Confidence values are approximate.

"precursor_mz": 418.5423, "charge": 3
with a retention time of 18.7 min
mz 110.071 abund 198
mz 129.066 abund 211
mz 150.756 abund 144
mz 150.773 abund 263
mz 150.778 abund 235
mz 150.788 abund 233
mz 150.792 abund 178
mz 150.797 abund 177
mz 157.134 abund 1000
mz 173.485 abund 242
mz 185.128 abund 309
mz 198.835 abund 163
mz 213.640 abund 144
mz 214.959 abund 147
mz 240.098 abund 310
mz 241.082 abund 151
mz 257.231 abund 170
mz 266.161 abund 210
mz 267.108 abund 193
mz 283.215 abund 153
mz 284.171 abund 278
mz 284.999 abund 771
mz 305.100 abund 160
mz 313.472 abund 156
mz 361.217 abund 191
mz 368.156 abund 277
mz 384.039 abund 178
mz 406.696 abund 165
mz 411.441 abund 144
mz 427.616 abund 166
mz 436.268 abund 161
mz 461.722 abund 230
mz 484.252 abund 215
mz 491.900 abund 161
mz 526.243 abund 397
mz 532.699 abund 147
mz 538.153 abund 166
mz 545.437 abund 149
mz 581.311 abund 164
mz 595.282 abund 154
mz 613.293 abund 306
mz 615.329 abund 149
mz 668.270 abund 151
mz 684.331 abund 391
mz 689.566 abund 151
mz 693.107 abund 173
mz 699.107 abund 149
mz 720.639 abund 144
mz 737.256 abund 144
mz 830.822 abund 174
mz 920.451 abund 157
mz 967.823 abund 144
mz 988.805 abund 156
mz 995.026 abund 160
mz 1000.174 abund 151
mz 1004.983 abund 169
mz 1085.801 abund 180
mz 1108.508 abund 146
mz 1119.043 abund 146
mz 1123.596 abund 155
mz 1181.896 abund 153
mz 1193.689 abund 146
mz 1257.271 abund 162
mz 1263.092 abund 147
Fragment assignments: 157.13 a2; 526.24 y9-H2O++; 684.33 y6; 185.13 b2; 613.29 y5; 284.17 y2; 461.72 y8-H2O++; 484.25 y4; 266.16 y2-H2O; 110.07 imm H; 406.70 y7++; 595.28 y5-H2O
Rank 1: ALEQQAEAEHK (firm)
Monoisotopic mass: 1252.6048 Da; Explained intensity: 29%; Bonds covered: 6 of 10; Protein's organism: Chlamydomonas reinhardtii; Precursor neutral mass: 1252.605 Da; Stretches of unproven order: A1-L2, E3-Q4, A8-E9, H10-K11

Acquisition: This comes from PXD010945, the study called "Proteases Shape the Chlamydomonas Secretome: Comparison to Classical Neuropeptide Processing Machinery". The sample analysed here came from Chlamydomonas reinhardtii. Digestion was done with trypsin. The experiment used Orbitrap Fusion as its mass spectrometer.